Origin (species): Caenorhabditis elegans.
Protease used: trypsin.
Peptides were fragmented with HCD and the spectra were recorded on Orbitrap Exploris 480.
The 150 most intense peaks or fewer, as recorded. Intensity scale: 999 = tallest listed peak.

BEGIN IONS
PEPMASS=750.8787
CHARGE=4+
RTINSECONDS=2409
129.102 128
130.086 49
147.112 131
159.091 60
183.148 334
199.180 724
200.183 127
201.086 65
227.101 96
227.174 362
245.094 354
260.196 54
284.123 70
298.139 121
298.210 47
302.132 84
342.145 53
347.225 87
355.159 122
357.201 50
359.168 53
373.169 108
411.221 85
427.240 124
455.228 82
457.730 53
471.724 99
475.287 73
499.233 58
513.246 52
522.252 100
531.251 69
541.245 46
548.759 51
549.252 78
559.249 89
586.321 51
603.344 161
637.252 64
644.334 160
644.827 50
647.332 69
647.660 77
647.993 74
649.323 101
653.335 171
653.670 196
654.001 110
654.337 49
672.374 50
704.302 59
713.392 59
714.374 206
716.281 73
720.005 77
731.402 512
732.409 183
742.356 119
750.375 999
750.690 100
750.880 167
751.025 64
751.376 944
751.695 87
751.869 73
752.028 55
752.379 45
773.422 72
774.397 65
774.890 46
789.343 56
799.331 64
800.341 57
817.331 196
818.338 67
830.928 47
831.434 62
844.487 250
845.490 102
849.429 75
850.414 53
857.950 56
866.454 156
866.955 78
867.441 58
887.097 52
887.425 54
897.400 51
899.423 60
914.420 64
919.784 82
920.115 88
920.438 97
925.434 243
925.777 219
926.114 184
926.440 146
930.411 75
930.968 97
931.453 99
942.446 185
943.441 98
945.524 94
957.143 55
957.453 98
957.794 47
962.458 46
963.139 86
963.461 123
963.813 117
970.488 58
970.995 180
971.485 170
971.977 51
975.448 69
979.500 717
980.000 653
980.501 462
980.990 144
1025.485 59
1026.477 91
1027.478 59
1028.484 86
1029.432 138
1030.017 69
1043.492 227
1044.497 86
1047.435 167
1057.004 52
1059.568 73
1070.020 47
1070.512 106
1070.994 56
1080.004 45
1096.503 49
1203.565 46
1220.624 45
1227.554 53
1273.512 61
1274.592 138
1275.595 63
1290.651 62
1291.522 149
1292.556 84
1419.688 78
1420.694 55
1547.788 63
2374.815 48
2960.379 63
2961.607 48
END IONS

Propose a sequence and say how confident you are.
ILDNKDNETPEAIKEAC[+57.0215]NTLQQQSLK
Match confidence: 99%
Runners-up: -

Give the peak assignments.
129.10 (y1-H2O), 130.09 (y1-NH3), 147.11 (y1), 199.18 (a2), 200.18 (a2 13C), 201.09 (int. EA), 227.10 (int. PE), 227.17 (b2), 260.20 (y2), 298.14 (int. PEA), 347.23 (y3), 357.20 (y6-H2O(2+)), 411.22 (int. PEAI), 471.72 (b8(2+)), 475.29 (y4), 513.25 (b9-H2O(2+)), 522.25 (b9(2+)), 586.32 (y5-NH3), 603.34 (y5), 653.34 (y17(3+)), 653.67 (y17(3+) 13C), 654.00 (y17(3+) 13C2), 654.34 (y17(3+) 13C3), 713.39 (y6-H2O), 714.37 (y6-NH3), 731.40 (y6), 732.41 (y6 13C), 750.88 (p(4+)), 774.40 (y13(2+)), 830.93 (y14(2+)), 831.43 (y14(2+) 13C), 844.49 (y7), 845.49 (y7 13C), 857.95 (y15-NH3(2+)), 866.45 (y15(2+)), 866.96 (y15(2+) 13C), 887.10 (y23(3+)), 887.43 (y23(3+) 13C), 914.42 (b24(3+)), 925.43 (y24(3+)), 930.97 (y16(2+)), 942.45 (b8), 943.44 (b8 13C), 945.52 (y8), 962.46 (b17-H2O(2+)), 963.14 (y25(3+)), 970.49 (y17-H2O(2+)), 971.00 (y17-NH3(2+)), 979.50 (y17(2+)), 980.00 (y17(2+) 13C), 980.50 (y17(2+) 13C2), 1025.49 (b9-H2O), 1026.48 (b9-NH3), 1027.48 (b9-NH3 13C), 1028.48 (b18(2+)), 1030.02 (y18(2+)), 1043.49 (b9), 1044.50 (b9 13C), 1059.57 (y9), 1070.02 (b19-H2O(2+)), 1070.51 (b19-NH3(2+)), 1290.65 (y11), 1419.69 (y12), 1420.69 (y12 13C), 1547.79 (y13)

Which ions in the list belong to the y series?
y1, y2, y3, y4, y5, y6, y7, y8, y9, y11, y12, y13, y14, y15, y16, y17, y18, y23, y24 and y25.